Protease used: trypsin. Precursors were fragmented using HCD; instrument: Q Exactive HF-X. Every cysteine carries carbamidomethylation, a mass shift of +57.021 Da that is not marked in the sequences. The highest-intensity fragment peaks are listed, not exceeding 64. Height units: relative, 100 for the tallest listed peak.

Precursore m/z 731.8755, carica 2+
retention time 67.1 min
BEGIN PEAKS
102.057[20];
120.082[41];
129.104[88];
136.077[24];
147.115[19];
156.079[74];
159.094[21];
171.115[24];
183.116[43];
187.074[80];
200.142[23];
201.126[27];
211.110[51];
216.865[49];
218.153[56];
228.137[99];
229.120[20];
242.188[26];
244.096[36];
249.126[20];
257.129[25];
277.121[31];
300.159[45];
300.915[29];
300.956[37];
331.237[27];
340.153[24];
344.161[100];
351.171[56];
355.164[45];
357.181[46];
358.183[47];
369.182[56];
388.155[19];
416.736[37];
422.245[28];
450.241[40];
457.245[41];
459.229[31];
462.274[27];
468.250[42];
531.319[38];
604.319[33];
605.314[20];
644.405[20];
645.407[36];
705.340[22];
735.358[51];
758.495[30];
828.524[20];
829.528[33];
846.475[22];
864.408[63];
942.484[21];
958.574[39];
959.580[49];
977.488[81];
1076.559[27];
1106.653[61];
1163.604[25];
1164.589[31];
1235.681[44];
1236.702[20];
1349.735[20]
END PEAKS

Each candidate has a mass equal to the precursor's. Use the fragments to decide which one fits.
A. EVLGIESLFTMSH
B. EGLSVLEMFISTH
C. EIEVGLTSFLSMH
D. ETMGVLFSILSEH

B: EGLSVLEMFISTH.

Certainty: secure
Identified fragments:
a1 102.057
F immonium 120.082
y1 156.079
b2 187.074
y2 257.129
b3 300.159
y3 344.161
b4-H2O 369.182
y4 457.245
b5-H2O 468.250
y5 604.319
y6 735.358
y7 864.408
y8 977.488
y9 1076.559
y10 1163.604